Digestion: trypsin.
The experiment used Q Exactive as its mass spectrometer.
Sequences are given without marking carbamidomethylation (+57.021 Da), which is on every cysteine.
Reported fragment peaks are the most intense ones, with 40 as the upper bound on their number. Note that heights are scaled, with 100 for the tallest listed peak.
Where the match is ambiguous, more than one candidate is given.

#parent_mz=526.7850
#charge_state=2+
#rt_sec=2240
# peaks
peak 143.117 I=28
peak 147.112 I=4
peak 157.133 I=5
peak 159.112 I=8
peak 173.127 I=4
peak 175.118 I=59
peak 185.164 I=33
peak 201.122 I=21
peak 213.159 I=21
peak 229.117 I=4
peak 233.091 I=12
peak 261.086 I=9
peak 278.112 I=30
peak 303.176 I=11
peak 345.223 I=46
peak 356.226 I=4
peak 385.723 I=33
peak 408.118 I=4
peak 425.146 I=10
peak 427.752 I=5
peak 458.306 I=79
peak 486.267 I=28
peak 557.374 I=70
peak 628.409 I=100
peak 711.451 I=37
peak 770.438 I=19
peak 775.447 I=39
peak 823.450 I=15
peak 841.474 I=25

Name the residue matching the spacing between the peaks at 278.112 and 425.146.
They sit 147.034 apart, and that matches methionine (M) with oxidation (residue mass 147.035).

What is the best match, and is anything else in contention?
YNM[Oxidation]AVLGLR
Confidence: 90%

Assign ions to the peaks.
175.118: y_1
185.164: internal VL-CO
213.159: internal VL
261.086: b_2-NH3
278.112: b_2
345.223: y_3
408.118: b_3-NH3
425.146: b_3
458.306: y_4
557.374: y_5
628.409: y_6
711.451: y_7-CH4SO
775.447: y_7

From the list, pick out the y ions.
y1, y3, y4, y5, y6 and y7.

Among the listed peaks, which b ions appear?
b2 and b3.